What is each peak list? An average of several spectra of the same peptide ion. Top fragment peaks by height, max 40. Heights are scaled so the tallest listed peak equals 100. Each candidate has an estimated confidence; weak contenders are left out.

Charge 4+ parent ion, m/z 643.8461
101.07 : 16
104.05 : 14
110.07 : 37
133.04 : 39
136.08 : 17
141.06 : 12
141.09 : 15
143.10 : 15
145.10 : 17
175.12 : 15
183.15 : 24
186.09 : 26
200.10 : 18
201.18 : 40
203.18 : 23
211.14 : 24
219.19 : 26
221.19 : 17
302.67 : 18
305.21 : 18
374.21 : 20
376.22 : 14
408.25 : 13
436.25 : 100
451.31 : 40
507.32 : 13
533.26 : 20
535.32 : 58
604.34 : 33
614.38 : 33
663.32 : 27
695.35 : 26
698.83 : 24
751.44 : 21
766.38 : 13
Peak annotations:
451.31,y1 +K(itraq8)
614.38,y2 +Y
751.44,y3 +H
376.22,y3²⁺
436.25,b1 +(itraq8)-M
535.32,b2 +V
695.35,b3 +C(cam)
766.38,b4 +A
408.25,a1
507.32,a2
183.15,int(PL-CO)
186.09,int(AN)
200.10,int(AQ)
211.14,int(PL)
374.21,int(PLY)
101.07,imm(Q)
104.05,imm(M)
110.07,imm(H)
133.04,imm(C(cam))
136.08,imm(Y)
305.21,whole tag
Sequence: (itraq8)-MVC(cam)AQAANANPLYLHYK(itraq8), 90%
Formula: C101[13C]14H182N30[15N]2O30S2
Calculated mass: 2571.3551 Da
From protein: Threonine synthase 1, chloroplastic (TS1, Q9S7B5)
Residues: 362-378
Taxon: Arabidopsis thaliana

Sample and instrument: Material from Arabidopsis thaliana was analysed. Frag. method: HCD.